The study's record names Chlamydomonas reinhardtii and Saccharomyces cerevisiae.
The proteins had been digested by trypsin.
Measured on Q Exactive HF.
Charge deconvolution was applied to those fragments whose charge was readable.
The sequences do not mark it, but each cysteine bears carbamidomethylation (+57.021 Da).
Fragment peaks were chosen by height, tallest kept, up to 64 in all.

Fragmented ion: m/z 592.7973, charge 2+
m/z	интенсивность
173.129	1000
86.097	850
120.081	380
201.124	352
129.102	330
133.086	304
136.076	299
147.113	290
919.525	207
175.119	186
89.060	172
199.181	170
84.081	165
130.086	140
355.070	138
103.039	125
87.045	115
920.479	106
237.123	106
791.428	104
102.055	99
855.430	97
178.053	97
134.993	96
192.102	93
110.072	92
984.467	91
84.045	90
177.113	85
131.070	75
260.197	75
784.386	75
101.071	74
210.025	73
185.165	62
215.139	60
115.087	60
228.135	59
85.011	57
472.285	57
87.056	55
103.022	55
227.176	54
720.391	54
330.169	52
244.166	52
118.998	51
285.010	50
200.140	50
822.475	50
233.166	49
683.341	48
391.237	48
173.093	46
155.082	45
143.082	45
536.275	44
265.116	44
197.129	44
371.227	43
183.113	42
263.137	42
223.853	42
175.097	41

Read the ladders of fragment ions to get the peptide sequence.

The precursor has m/z 592.7973 and charge 2+, which gives a neutral mass of 1183.580 Da.

y series (read from the C-terminus; start 19.018, water plus a proton):
y1 147.113: +128.095 = K
y2 260.197: +113.084 = L/I
y4 536.275: +276.078 = a gap that may be E + M(+15.99) (this step gives no order)
y5 683.341: +147.066 = F
y6 784.386: +101.045 = T
y7 855.430: +71.044 = A
y8 984.467: +129.037 = E
Last y -> MH+ (whole peptide): 200.12 = a gap that may be L/I + S, or T + V (this step gives no order)

The b ladder begins at 1.007 (a proton) and is read from the N-terminus:
b2 201.124: +200.117 = a gap that may be L/I + S, or T + V (this step gives no order)
b3 330.169: +129.045 = E

Result: {200.117}EATF{276.078}LK, incomplete where a mass is shown. Any L could be I.

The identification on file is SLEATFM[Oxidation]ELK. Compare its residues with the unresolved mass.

Gap 200.117 -> SL (200.116)
Gap 276.078 -> M[Oxidation]E (276.078)
Calculated mass 1183.579 Da; observed 1183.580 Da.

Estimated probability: 99%
What each peak is: a2 at 173.13; imm L/I at 86.10; imm F at 120.08; b2 at 201.12; y1-H2O at 129.10; y1 at 147.11; imm K-NH3 at 84.08; y1-NH3 at 130.09; y8-CH4SO at 920.48; y7-CH4SO at 791.43; imm E at 102.06; y7 at 855.43; y8 at 984.47; imm E-H2O at 84.05; y2 at 260.20; y6 at 784.39; y6-CH4SO at 720.39; b3 at 330.17; y5 at 683.34; internal AT at 173.09; internal AT-H2O at 155.08; y4 at 536.28; y3-H2O at 371.23; b2-H2O at 183.11